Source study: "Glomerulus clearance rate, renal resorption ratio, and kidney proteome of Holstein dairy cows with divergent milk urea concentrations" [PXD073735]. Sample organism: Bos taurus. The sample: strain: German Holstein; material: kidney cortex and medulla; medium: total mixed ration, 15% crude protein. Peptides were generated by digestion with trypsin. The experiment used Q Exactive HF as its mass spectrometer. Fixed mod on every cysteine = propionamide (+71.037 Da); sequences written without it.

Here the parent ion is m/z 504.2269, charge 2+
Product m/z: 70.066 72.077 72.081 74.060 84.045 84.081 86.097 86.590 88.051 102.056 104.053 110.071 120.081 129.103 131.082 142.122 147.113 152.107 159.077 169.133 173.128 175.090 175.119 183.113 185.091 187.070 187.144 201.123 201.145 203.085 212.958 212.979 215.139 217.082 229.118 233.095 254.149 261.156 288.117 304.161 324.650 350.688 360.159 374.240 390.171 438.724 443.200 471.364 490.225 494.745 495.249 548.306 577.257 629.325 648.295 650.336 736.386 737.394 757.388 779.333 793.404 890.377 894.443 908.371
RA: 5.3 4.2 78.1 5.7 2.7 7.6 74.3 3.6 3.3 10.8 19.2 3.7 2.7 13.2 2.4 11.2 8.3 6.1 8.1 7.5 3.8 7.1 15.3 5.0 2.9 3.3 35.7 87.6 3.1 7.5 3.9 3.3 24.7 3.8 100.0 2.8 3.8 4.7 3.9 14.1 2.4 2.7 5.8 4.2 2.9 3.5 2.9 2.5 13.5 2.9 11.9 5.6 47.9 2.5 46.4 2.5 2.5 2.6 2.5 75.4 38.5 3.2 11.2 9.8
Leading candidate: VEMASGEER (confidence 99%)
PTMs: none
Chemical formula: C39H66N12O17S
Theoretical neutral mass: 1006.4390 Da
Error: +0.3 ppm
Intensity explained: 61%
Backbone bonds with an ion: 7 of 8
Source protein: Microtubule-associated protein 4 (MAP4, P36225)
Neutral mass: 1006.439 Da
Residues the ladder does not order: G6-E7
Peak identities:
m/z 72.081: Imm-V
m/z 84.045: Imm-E-H2O
m/z 102.056: Imm-E
m/z 104.053: Imm-M
m/z 131.082: internal AS-CO
m/z 159.077: internal AS
m/z 175.090: internal MA-CO
m/z 175.119: y1
m/z 187.070: internal GE
m/z 201.123: a2
m/z 203.085: internal MA
m/z 229.118: b2
m/z 304.161: y2
m/z 324.650: y6++
m/z 360.159: b3
m/z 390.171: y7++
m/z 490.225: y4
m/z 577.257: y5
m/z 648.295: y6
m/z 779.333: y7
m/z 908.371: y8